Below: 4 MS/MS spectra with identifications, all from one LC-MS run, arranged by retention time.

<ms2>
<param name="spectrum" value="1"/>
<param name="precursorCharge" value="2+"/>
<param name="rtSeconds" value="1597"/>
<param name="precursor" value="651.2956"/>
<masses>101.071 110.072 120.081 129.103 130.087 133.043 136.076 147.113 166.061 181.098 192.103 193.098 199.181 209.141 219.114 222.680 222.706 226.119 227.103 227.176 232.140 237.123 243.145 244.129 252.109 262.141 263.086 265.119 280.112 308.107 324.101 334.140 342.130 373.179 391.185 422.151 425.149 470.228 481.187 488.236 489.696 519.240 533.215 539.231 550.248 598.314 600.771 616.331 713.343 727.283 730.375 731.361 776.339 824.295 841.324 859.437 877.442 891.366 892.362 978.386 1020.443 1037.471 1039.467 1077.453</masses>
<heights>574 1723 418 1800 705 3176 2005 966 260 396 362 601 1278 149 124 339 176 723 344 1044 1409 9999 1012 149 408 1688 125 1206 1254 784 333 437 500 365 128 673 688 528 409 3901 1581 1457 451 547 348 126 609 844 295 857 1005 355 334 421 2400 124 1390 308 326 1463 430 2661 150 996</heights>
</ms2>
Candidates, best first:
1. TYC[Carbamidomethyl]FNKPEDK (confidence 0.99)
Bonds covered: 9 of 9 | Species: Homo sapiens | Measured neutral mass: 1300.577 Da
Annotated peaks: 147.11 [y1 +K], 262.14 [y2 +D], 391.19 [y3 +E], 488.24 [y4 +P], 616.33 [y5 +K], 730.38 [y6 +N], 877.44 [y7 +F], 1037.47 [y8 +C[Carbamidomethyl]], 519.24 [y8++], 600.77 [y9++ +Y], 265.12 [b2 +TY], 425.15 [b3 +C[Carbamidomethyl]], 129.10 [y1-H2O], 130.09 [y1-NH3], 244.13 [y2-H2O], 470.23 [y4-H2O], 598.31 [y5-H2O], 713.34 [y6-NH3], 859.44 [y7-H2O], 1020.44 [y8-NH3], 237.12 [a2], 227.10 [int PE], 243.15 [int NK], 280.11 [int C[Carbamidomethyl]F-CO], 308.11 [int C[Carbamidomethyl]F], 324.10 [int YC[Carbamidomethyl]], 342.13 [int PED], 422.15 [int C[Carbamidomethyl]FN], 550.25 [int C[Carbamidomethyl]FNK], 120.08 [imm(F)], 133.04 [imm(C(cam))], 136.08 [imm(Y)]

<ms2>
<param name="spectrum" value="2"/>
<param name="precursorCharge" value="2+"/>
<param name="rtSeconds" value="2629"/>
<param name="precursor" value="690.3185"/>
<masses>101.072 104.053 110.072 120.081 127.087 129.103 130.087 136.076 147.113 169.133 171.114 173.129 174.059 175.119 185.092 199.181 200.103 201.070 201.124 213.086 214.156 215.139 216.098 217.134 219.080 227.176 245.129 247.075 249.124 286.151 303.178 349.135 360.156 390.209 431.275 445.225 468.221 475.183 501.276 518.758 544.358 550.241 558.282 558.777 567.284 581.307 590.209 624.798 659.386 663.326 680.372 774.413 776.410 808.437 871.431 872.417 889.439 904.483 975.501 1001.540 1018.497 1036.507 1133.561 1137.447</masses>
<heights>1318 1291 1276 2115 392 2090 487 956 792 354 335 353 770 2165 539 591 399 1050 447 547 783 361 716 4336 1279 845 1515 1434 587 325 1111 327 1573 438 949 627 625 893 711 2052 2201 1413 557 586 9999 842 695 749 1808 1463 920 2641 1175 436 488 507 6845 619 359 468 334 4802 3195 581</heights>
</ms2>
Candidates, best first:
1. MDPFDDDLKQR (confidence 0.99)
Bonds covered: 10 of 10 | Species: Homo sapiens | Measured neutral mass: 1378.622 Da
Annotated peaks: 175.12 [y1 +R], 303.18 [y2 +Q], 431.28 [y3 +K], 544.36 [y4 +L], 659.39 [y5 +D], 774.41 [y6 +D], 889.44 [y7 +D], 445.23 [y7++], 1036.51 [y8 +F], 518.76 [y8++], 1133.56 [y9 +P], 567.28 [y9++], 624.80 [y10++ +D], 247.08 [b2 +MD], 286.15 [y2-NH3], 871.43 [y7-H2O], 872.42 [y7-NH3], 1018.50 [y8-H2O], 558.28 [y9-H2O++], 558.78 [y9-NH3++], 219.08 [a2], 185.09 [int DP-CO], 213.09 [int DP], 217.13 [int PF-CO], 245.13 [int PF], 360.16 [int DPF], 475.18 [int DPFD], 590.21 [int PFDDD], 101.07 [imm(Q)], 104.05 [imm(M)], 120.08 [imm(F)]

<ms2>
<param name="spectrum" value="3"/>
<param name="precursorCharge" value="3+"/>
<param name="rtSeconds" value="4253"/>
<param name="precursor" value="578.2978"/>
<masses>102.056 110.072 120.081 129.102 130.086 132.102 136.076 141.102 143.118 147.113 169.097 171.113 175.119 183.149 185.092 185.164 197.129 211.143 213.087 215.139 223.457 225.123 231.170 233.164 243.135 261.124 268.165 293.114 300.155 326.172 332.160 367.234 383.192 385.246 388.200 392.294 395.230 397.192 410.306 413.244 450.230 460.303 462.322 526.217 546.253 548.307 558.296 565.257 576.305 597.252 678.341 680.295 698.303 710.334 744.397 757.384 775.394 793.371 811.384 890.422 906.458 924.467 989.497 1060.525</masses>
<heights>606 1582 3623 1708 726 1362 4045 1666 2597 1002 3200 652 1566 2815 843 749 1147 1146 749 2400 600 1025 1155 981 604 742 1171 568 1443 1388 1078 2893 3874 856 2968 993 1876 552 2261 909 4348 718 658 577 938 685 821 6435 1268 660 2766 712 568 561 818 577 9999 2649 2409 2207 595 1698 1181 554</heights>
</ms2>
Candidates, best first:
1. ELGIYPAVDPLDSTSR (confidence 0.99)
Bonds covered: 11 of 15 | Species: Homo sapiens | Measured neutral mass: 1731.872 Da
Annotated peaks: 175.12 [y1 +R], 450.23 [y4 +STS], 565.26 [y5 +D], 678.34 [y6 +L], 775.39 [y7 +P], 388.20 [y7++], 890.42 [y8 +D], 989.50 [y9 +V], 1060.53 [y10 +A], 243.14 [b2 +EL], 300.16 [b3 +G], 576.31 [b5 +IY], 744.40 [b7 +PA], 757.38 [y7-H2O], 225.12 [b2-H2O], 395.23 [b4-H2O], 558.30 [b5-H2O], 102.06 [a1], 215.14 [a2], 548.31 [a5], 141.10 [int PA-CO], 143.12 [int LG-CO], 169.10 [int PA], 171.11 [int LG], 183.15 [int PL-CO], 185.09 [int DP-CO], 211.14 [int PL], 213.09 [int DP], 261.12 [int YP], 268.17 [int PAV], 326.17 [int DPL], 332.16 [int YPA], 383.19 [int PAVD], 136.08 [imm(Y)]

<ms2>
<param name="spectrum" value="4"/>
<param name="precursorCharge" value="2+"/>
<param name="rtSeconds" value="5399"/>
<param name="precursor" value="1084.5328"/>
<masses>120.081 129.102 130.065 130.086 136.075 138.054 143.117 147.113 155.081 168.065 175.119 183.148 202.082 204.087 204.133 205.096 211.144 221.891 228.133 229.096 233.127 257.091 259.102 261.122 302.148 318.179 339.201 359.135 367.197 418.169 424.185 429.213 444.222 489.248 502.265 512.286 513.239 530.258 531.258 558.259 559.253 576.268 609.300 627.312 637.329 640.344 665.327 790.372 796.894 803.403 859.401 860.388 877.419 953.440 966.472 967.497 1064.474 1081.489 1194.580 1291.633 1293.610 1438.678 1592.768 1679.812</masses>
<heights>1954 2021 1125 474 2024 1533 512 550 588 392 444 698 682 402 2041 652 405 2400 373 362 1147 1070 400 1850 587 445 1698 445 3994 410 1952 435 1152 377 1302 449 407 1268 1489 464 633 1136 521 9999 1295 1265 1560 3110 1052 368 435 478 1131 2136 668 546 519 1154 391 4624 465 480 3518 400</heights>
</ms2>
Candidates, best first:
1. FGLGNSPGFPLQYYPYYGK (confidence 0.99)
Bonds covered: 15 of 18 | Species: Homo sapiens | Measured neutral mass: 2167.051 Da
Annotated peaks: 147.11 [y1 +K], 204.13 [y2 +G], 367.20 [y3 +Y], 530.26 [y4 +Y], 627.31 [y5 +P], 790.37 [y6 +Y], 953.44 [y7 +Y], 1081.49 [y8 +Q], 1194.58 [y9 +L], 1291.63 [y10 +P], 1438.68 [y11 +F], 1592.77 [y13 +PG], 796.89 [y13++], 1679.81 [y14 +S], 205.10 [b2 +FG], 318.18 [b3 +L], 489.25 [b5 +GN], 576.27 [b6 +S], 877.42 [b9 +PGF], 129.10 [y1-H2O], 130.09 [y1-NH3], 513.24 [y4-NH3], 1064.47 [y8-NH3], 558.26 [b6-H2O], 559.25 [b6-NH3], 859.40 [b9-H2O], 860.39 [b9-NH3], 155.08 [int PG], 183.15 [int PL-CO], 202.08 [int NS], 211.14 [int PL], 228.13 [int GLG], 233.13 [int YP-CO], 259.10 [int GNS], 261.12 [int YP], 302.15 [int PGF], 339.20 [int PLQ], 424.19 [int YYP], 502.27 [int PLQY], 512.29 [int PGFPL], 640.34 [int PGFPLQ], 665.33 [int PLQYY], 120.08 [imm(F)], 136.08 [imm(Y)]

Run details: The sample was prepared from Homo sapiens. Recorded for this sample: material: liver tissue; method: LC-MS/MS, Q Exactive HF. Fragmented by HCD.